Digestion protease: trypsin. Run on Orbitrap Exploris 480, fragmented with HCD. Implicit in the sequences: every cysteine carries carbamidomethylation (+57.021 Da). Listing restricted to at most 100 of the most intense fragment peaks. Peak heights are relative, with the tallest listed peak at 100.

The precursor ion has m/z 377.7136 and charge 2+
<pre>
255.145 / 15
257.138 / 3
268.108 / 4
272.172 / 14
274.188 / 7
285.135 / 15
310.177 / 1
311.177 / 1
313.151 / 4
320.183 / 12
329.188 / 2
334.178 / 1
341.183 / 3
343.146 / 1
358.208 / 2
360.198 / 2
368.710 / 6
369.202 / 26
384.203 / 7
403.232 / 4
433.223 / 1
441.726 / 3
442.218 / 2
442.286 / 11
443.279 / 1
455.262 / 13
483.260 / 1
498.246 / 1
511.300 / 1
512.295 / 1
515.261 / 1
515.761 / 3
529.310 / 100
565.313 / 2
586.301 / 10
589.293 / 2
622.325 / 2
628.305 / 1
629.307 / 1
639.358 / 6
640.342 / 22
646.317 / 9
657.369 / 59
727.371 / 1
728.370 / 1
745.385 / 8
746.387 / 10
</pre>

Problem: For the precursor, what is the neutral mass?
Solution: Take the m/z, subtract 1.00728, multiply what remains by 2, and you get 753.413 Da.

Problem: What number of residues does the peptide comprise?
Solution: Residue count: 7.

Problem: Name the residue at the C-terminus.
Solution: The residue is arginine (R).

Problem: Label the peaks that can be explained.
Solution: 255.145 -> y2-NH3; 272.172 -> y2; 313.151 -> b3; 320.183 -> y6-H2O²⁺; 329.188 -> y6²⁺; 368.710 -> parent-H2O²⁺; 369.202 -> parent-NH3²⁺; 455.262 -> a5; 483.260 -> b5; 511.300 -> y5-H2O; 529.310 -> y5; 639.358 -> y6-H2O; 640.342 -> y6-NH3; 657.369 -> y6

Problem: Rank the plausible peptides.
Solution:
* PQSGLPR - 90%

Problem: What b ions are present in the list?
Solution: b3 and b5.